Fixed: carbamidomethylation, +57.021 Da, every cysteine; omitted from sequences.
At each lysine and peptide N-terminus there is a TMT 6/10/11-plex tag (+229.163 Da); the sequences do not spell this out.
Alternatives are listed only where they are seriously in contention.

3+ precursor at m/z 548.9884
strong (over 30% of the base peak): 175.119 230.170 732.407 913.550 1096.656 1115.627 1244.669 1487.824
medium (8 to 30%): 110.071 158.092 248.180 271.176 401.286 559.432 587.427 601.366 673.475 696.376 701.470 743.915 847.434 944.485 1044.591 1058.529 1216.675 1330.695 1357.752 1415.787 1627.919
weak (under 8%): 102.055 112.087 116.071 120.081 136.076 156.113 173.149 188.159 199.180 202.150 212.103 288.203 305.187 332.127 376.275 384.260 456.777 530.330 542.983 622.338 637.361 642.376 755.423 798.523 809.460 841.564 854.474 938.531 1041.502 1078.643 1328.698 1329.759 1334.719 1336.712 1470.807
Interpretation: KNPDMAELIR
Probability correct: 0.99
Modified residues: only the fixed ones; Theoretical neutral mass: 1643.9435 Da; Precursor error: -0.1 ppm; Matched intensity: 67%; Bonds covered: 9 of 9; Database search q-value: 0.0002; From protein: Argininosuccinate lyase (argH, P63582); Protein positions: 285-294
Fragment matches:
175.119	y1
288.203	y2
401.286	y3
530.330	y4
601.366	y5
732.407	y6
847.434	y7
944.485	y8
1058.529	y9
587.427	b1
701.470	b2
798.523	b3
913.550	b4
1044.591	b5
1115.627	b6
1244.669	b7
1357.752	b8
158.092	y1-NH3
271.176	y2-NH3
384.260	y3-NH3
1041.502	y9-NH3
559.432	a1
673.475	a2
1216.675	a7
1329.759	a8
542.983	parent-H2O+++
212.103	internal NP
332.127	internal MAE
102.055	immonium E
112.087	immonium R-NH3
230.170	whole tag

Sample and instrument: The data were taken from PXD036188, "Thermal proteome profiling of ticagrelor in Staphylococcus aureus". Sample from Staphylococcus aureus. Sample details: tmt mix: ticagrelor doses and temperatures (2D thermal proteome profiling). The proteins were cleaved with trypsin. Instrument for these spectra: Q Exactive.